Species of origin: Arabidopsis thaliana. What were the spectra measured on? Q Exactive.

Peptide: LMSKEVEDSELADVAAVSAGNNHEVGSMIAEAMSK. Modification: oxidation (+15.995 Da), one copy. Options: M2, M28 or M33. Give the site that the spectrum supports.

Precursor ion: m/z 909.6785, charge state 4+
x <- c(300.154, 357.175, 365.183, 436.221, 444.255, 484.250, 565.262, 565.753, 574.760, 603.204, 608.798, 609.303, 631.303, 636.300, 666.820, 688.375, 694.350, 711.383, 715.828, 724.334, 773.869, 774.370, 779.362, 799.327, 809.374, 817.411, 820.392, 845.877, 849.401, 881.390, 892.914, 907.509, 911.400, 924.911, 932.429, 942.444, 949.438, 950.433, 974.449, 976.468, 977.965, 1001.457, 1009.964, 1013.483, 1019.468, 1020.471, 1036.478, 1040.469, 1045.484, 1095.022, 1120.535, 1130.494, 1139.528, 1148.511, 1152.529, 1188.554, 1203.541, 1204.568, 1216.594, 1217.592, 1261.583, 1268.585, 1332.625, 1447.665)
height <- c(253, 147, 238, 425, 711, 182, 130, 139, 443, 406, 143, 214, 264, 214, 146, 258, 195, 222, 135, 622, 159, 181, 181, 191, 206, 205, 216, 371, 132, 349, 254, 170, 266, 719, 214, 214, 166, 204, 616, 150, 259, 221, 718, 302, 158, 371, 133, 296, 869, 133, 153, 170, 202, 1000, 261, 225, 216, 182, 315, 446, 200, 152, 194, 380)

The modified residue is M28: LMSKEVEDSELADVAAVSAGNNHEVGSM[+15.9949]IAEAMSK. Looking at y3 at 365.183, y4 at 436.221 and y6 at 636.300, the match is with M28, not with M33. The fragment evidence, y18^2+ at 924.911, y21^2+ at 1045.484 and b10 at 1148.511, agrees with M28 but not with M2.

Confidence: very high
Ion assignments:
* 300.154 = internal LAD
* 357.175 = internal ADVA
* 365.183 = y3
* 436.221 = y4
* 565.262 = y5
* 565.753 = b10-H2O^2+
* 574.760 = b10^2+
* 631.303 = b11^2+
* 636.300 = y6
* 666.820 = b12^2+
* 688.375 = b6
* 715.828 = b13-NH3^2+
* 724.334 = b13^2+
* 773.869 = b14^2+
* 774.370 = b14^2+ iso1
* 809.374 = b15^2+
* 817.411 = b7
* 845.877 = y16^2+
* 849.401 = y17-CH4SO^2+
* 881.390 = y17^2+
* 892.914 = y18-CH4SO^2+
* 924.911 = y18^2+
* 932.429 = b8
* 942.444 = y19-CH4SO^2+
* 974.449 = y19^2+
* 976.468 = y10-CH4SO
* 977.965 = y20-CH4SO^2+
* 1001.457 = b9-H2O
* 1009.964 = y20^2+
* 1013.483 = y21-CH4SO^2+
* 1019.468 = b9
* 1036.478 = y21-H2O^2+
* 1040.469 = y10
* 1045.484 = y21^2+
* 1095.022 = y22^2+
* 1120.535 = y23-CH4SO^2+
* 1130.494 = b10-H2O
* 1139.528 = y11
* 1148.511 = b10
* 1152.529 = y23^2+
* 1204.568 = y12-CH4SO
* 1261.583 = b11
* 1268.585 = y12
* 1332.625 = b12
* 1447.665 = b13